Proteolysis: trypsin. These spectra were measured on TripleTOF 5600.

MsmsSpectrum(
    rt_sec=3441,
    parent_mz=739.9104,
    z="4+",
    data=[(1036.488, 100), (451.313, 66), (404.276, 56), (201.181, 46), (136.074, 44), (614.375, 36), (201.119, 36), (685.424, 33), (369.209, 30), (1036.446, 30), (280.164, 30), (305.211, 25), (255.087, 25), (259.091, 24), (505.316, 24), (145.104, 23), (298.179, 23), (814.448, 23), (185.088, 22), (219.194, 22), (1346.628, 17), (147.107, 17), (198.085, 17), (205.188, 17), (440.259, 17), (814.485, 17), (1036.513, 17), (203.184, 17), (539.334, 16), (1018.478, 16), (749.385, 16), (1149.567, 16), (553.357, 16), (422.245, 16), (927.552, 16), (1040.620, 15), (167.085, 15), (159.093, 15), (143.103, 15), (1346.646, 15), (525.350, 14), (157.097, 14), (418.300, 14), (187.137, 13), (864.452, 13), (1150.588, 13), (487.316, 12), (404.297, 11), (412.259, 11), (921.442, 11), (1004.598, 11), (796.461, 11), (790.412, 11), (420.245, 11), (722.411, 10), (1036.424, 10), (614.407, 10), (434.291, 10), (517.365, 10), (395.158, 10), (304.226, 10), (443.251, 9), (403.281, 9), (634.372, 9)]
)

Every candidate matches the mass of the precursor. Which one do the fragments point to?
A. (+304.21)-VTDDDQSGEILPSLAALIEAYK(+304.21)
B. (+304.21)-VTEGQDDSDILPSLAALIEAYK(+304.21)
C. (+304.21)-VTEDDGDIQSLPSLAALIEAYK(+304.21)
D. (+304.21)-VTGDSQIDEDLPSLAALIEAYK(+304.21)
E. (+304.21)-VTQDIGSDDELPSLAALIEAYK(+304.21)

(+304.21)-VTEDDGDIQSLPSLAALIEAYK(+304.21), candidate C. In terms of matched b and y ions, the counts are 7 for A, 8 for B, 12 for C, 7 for D and 7 for E.

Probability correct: 0.99
Interpreted peaks: 451.313 is y1, 614.375 is y2, 685.424 is y3, 814.448 is y4, 927.552 is y5, 1040.620 is y6, 404.276 is b1, 505.316 is b2, 634.372 is b3, 749.385 is b4, 921.442 is b6, 1036.488 is b7, 1149.567 is b8, 434.291 is y1-NH3, 796.461 is y4-H2O, 487.316 is b2-H2O, 1018.478 is b7-H2O, 1346.646 is b10-H2O, 369.209 is internal PSLA, 136.074 is immonium Y, 305.211 is tag ion